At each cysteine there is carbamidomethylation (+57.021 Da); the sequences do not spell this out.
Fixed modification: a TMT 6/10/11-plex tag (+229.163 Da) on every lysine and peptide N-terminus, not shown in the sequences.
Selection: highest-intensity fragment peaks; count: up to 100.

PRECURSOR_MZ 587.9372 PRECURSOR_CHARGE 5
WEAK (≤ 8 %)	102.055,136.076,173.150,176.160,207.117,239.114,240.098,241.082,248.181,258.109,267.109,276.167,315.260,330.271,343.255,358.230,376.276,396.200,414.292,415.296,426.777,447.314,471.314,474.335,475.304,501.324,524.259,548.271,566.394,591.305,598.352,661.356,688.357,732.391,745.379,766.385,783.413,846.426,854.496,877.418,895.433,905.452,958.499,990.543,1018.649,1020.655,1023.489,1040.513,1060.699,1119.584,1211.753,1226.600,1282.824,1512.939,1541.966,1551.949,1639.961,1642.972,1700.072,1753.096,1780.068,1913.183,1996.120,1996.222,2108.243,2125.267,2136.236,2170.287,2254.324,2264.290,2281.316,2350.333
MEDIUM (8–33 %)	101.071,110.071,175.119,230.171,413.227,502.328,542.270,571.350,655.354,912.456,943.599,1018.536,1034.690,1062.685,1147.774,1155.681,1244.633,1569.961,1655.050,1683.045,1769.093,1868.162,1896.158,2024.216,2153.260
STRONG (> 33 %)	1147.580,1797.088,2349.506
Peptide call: QLDKPDKGLNVQEQLEHTR
Match probability: 0.99
Precursor mass error: +0.0 ppm
Bond coverage: 17 of 18
Protein match: Chromodomain-helicase-DNA-binding protein 2 (CHD2, O14647)
Protein positions: 1485-1503
Stretches of unproven order: P5-D6
Peaks accounted for:
ion	m/z
immonium Q	101.07
immonium E	102.06
immonium H	110.07
y1	175.12
y3(2+)	207.12
cleaved tag	230.17
internal HT	239.11
internal QE-18	240.10
internal QE	258.11
internal EH	267.11
y2	276.17
b1	358.23
y3-17	396.20
y3	413.23
b2	471.31
y4-18	524.26
y4	542.27
y5	655.35
y6-17	766.39
y6	783.41
internal PDKGLN	854.50
y7-17	895.43
y7	912.46
b4	943.60
y8-17	1023.49
y8	1040.51
b6	1155.68
b7	1512.94
a8	1541.97
b8-18	1551.95
b8	1569.96
a9	1655.05
b9	1683.05
a10	1769.09
b10-17	1780.07
b10	1797.09
a11	1868.16
b11	1896.16
a12	1996.22
b12	2024.22
a13	2125.27
b13-17	2136.24
b13	2153.26
b14-17	2264.29
b14	2281.32
y16	2350.33

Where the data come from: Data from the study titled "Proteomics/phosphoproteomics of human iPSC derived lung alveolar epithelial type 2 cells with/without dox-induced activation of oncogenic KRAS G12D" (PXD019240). Species: Homo sapiens. Conditions of this sample: strain: iPSC line with NKX2-1 GFP and SFTPC tdTomato reporters; material: iPSC-derived alveolar epithelial type 2 cells; genotype: doxycycline-inducible KRAS G12D in AAVS1; extract: whole proteome; tmt mix: doxycycline vs vehicle. Proteolytic enzyme: trypsin. Spectra were acquired on Q Exactive HF-X. The peak lists were processed by MaxQuant, which moves fragments of known charge to their 1+ m/z.